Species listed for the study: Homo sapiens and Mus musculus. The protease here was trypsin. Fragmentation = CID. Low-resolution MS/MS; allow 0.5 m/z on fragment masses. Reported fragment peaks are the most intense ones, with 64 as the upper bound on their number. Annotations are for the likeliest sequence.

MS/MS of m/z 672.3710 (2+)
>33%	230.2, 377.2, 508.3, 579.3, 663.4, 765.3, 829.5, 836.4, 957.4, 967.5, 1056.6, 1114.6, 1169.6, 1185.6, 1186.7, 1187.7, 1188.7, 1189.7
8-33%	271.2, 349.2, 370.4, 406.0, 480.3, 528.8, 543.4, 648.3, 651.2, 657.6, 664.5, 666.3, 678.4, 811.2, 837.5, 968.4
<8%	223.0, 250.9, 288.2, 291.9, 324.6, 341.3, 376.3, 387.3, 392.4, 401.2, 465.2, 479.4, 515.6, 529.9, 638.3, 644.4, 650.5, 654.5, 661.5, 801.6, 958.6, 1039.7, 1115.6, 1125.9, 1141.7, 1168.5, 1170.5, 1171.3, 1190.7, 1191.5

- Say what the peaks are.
  967.5 y8; 957.4 b6; 1056.6 b7; 836.4 y7; 1169.6 b8; 579.3 b3; 377.2 b1; 663.4 prec-H2O++; 508.3 b2; 829.5 b5; 765.3 y6; 648.3 b4-H2O; 666.3 b4; 349.2 a1; 480.3 a2; 271.2 y2-NH3; 968.4 y8 isotope; 837.5 y7 isotope; 811.2 b5-H2O; 678.4 y5; 1170.5 b8 isotope; 638.3 a4; 387.3 y3; 958.6 b6 isotope; 288.2 y2; 1039.7 b7-NH3

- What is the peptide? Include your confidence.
  [TMT6plex]-FMASYQVLR 99%

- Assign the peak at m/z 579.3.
  Peak at m/z 579.3, assigned b3: the first 3 residues (FMA), charge 1+.

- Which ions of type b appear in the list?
  b1, b2, b3, b4, b5, b6, b7 and b8.